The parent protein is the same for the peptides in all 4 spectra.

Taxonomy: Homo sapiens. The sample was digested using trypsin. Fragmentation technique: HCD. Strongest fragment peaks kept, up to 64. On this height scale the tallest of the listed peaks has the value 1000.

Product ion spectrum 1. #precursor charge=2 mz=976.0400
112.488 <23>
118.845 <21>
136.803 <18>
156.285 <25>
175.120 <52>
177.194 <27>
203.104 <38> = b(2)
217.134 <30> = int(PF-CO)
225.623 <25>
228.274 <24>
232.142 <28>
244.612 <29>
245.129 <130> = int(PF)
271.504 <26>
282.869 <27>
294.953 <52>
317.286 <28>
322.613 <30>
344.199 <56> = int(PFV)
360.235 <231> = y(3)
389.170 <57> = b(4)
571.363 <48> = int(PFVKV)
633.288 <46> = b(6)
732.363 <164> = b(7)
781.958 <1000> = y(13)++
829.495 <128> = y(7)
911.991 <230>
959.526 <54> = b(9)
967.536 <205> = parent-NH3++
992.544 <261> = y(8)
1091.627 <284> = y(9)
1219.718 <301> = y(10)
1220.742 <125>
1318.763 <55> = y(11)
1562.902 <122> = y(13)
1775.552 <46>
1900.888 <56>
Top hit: TTADPFVKVYLLQDGRK
Conf.: 0.99

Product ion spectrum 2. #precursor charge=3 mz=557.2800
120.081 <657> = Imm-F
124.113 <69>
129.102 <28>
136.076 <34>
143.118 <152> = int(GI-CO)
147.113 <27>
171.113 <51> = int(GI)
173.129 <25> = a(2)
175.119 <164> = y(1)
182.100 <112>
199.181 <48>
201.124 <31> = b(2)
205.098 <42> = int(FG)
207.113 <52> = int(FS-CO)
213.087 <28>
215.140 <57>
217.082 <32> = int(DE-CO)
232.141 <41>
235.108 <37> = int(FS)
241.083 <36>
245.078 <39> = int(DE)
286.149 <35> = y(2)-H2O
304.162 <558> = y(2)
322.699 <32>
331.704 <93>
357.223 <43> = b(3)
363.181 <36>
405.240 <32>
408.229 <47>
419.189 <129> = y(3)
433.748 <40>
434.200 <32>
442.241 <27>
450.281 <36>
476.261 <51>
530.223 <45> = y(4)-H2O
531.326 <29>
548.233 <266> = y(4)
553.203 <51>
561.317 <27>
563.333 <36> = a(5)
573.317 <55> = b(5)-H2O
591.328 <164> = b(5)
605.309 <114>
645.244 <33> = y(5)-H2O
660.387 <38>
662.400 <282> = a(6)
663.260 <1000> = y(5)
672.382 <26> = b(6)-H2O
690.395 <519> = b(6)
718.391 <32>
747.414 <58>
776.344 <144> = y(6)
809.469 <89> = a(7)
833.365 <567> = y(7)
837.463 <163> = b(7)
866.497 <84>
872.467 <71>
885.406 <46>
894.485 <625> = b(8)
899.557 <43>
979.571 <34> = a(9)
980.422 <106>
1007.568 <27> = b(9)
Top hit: SLRFSVFGIDEDER
Conf.: 0.99
Likely co-fragmented peptide: ELGPLELMGR/2 at m/z 557.80, with y(2) 232.14, y(3) 363.18, y(5) 605.31, y(6) 718.39, y(8) 872.47

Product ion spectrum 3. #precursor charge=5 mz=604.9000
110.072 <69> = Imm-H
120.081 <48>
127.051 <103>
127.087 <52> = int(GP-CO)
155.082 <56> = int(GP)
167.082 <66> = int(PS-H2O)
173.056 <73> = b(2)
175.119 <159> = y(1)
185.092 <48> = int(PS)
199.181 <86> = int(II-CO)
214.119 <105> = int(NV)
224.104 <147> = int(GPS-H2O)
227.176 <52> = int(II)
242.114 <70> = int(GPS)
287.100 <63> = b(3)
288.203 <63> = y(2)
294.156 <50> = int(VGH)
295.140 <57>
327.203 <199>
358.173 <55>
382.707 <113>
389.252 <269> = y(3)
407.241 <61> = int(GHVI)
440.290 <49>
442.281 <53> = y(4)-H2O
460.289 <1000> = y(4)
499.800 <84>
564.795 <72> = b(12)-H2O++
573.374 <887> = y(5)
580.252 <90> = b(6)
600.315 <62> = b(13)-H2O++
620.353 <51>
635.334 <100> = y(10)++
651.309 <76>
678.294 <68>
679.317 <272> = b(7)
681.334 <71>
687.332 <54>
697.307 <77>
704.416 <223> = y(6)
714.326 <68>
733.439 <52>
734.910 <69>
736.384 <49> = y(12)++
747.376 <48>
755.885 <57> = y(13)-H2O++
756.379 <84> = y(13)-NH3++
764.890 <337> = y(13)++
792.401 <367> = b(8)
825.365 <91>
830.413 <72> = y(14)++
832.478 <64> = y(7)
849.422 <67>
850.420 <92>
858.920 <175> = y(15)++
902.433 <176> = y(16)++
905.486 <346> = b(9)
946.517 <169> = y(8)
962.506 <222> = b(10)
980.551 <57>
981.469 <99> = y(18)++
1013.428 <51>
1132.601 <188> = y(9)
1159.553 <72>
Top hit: GDNVGHVIIGPSASGMGTTHWNQMLATLR
Conf.: 0.90

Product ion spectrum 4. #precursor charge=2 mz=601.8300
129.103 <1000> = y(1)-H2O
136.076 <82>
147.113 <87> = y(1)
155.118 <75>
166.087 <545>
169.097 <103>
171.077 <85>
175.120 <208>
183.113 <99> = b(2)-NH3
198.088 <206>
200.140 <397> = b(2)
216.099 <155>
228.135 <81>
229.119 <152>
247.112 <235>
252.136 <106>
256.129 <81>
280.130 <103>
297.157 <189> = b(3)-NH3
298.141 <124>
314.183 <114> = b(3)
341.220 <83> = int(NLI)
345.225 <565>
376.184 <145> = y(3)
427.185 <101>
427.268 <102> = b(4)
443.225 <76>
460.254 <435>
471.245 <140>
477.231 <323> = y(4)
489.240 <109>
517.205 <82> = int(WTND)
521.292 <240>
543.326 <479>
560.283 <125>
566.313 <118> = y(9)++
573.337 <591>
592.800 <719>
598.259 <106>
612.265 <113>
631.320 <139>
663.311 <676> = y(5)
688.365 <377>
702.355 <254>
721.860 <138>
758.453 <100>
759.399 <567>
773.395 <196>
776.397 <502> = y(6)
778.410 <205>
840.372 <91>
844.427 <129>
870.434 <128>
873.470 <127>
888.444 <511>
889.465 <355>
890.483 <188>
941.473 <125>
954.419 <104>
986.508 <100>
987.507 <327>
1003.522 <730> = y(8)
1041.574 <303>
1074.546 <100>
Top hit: AKNLIWTNDK
Conf.: 0.99

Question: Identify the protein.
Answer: Synaptotagmin-12 (SYT12, Q8IV01).

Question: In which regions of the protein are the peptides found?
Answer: SLRFSVFGIDEDER (234-247), AKNLIWTNDK (307-316), TTADPFVKVYLLQDGRK (317-333), GDNVGHVIIGPSASGMGTTHWNQMLATLR (381-409).

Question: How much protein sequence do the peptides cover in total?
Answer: They cover 17% of the protein, 70 of its 421 residues.